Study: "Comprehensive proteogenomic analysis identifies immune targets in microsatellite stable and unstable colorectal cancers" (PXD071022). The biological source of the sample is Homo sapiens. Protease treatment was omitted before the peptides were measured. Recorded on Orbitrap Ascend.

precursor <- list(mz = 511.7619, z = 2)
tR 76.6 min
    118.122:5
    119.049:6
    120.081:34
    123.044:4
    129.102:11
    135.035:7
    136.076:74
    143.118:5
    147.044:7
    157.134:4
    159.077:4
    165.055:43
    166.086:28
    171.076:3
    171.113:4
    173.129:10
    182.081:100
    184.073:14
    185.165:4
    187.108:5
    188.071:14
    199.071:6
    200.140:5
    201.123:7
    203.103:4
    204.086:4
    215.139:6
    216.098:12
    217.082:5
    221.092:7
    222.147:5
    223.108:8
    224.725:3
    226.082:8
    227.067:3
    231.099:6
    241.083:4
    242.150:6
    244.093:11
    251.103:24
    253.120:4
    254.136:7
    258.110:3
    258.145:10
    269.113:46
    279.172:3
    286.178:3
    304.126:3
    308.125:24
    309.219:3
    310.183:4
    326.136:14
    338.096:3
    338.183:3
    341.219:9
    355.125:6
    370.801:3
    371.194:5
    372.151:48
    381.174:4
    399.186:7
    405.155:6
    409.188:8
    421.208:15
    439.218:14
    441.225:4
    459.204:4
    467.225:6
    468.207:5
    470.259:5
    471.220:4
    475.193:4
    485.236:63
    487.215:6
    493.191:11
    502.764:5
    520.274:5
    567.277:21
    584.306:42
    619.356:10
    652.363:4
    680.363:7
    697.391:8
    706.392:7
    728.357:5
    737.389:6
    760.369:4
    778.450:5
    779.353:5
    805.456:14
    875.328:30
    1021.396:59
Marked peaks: 182.081 y1, 269.113 y2, 326.136 y3, 439.218 y4, 244.093 b2, 372.151 b3, 485.236 b4, 584.306 b5, 697.391 b6, 251.103 y2-H2O, 308.125 y3-H2O, 421.208 y4-H2O, 520.274 y5-H2O, 226.082 b2-H2O, 227.067 b2-NH3, 355.125 b3-NH3, 467.225 b4-H2O, 468.207 b4-NH3, 567.277 b5-NH3, 680.363 b6-NH3, 737.389 b7-NH3, 216.098 a2, 143.118 internal IG-CO, 171.113 internal IG, 242.150 internal QL, 258.110 internal EQ, 258.145 internal IGS, 341.219 internal QLV, 371.194 internal EQL, 470.259 internal EQLV, 136.076 imm Y
Proposed peptides:
* NEQLVIGSY [99%]
Mods: none | Calculated monoisotopic mass: 1021.5080 Da | Intensity explained: 54% | Cleavages seen: 7 of 8 | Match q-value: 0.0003 | Neutral mass: 1021.509 Da | Residues whose order the peaks leave open: N1-E2